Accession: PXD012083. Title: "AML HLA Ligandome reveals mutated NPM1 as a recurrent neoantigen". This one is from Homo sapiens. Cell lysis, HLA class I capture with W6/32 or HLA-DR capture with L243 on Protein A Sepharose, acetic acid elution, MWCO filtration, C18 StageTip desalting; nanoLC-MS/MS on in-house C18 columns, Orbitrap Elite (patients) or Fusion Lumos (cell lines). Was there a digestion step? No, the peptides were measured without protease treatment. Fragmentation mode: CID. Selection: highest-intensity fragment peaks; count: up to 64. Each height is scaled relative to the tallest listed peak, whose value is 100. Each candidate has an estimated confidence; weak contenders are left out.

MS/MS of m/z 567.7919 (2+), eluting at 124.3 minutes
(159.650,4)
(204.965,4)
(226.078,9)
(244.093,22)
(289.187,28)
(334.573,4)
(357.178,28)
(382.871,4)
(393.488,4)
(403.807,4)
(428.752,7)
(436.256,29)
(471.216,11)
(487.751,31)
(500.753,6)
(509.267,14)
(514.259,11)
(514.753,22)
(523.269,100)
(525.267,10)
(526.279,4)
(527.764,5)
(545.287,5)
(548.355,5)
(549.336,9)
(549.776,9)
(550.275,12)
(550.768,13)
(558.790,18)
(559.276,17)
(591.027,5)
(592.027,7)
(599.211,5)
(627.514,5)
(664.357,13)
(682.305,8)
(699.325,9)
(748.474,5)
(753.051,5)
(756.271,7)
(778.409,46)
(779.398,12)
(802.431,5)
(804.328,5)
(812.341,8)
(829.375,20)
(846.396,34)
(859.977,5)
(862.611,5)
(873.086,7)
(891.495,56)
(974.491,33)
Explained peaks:
289.187  y3
436.256  y4
549.336  y5
664.357  y6
778.409  y7
891.495  y8
244.093  b2
357.178  b3
471.216  b4
699.325  b6
846.396  b7
974.491  b8
487.751  b8++
523.269  b9++
682.305  b6-NH3
829.375  b7-NH3
514.259  b9-H2O++
514.753  b9-NH3++
558.790  prec-H2O++
559.276  prec-NH3++
Suggested sequence: NELNDLFKAA - high, 99%
Molecular formula: C50H79N13O17
Explained intensity: 72%
Source protein: Plastin-2 (LCP1, P13796)
Protein's organism: Homo sapiens
Observed mass: 1133.569 Da